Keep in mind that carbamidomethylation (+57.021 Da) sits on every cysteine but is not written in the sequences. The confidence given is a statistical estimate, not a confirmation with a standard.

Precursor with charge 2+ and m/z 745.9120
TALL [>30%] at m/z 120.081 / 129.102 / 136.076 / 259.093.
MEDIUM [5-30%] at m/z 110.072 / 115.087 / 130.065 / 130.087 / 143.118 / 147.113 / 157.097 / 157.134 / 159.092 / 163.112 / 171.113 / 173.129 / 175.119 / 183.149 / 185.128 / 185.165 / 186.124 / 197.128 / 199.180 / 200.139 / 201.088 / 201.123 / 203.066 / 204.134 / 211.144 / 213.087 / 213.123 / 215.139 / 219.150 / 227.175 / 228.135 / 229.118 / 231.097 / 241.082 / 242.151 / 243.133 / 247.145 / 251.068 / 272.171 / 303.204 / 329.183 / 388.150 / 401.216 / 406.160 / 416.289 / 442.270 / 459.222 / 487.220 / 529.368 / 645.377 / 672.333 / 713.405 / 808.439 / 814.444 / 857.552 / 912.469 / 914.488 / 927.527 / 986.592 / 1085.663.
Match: EEFVELSQLLVGK
Confidence: very high, 99%
Modified residues: none
Elemental formula: C68H111N15O22
Calculated mass: 1489.8028 Da
Share of listed intensity explained: 43%
Bonds covered: 9 of 12
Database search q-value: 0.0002
Neutral mass: 1489.809 Da
Matched peaks: 120.081 = imm. F, 129.102 = y1-H2O, 130.087 = y1-NH3, 147.113 = y1, 186.124 = y2-H2O, 204.134 = y2, 231.097 = a2, 241.082 = b2-H2O, 259.093 = b2, 303.204 = y3, 329.183 = int LSQ, 388.150 = b3-H2O, 406.160 = b3, 416.289 = y4, 442.270 = int LSQL, 487.220 = b4-H2O, 529.368 = y5, 857.552 = y8, 986.592 = y9, 1085.663 = y10

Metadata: Sample origin: Pocillopora acuta. Experimental condition: material: whole larvae (pool of 10); time: stage 4 settler. Proteolysis was carried out with trypsin. Instrument = Q Exactive HF; fragmentation = HCD.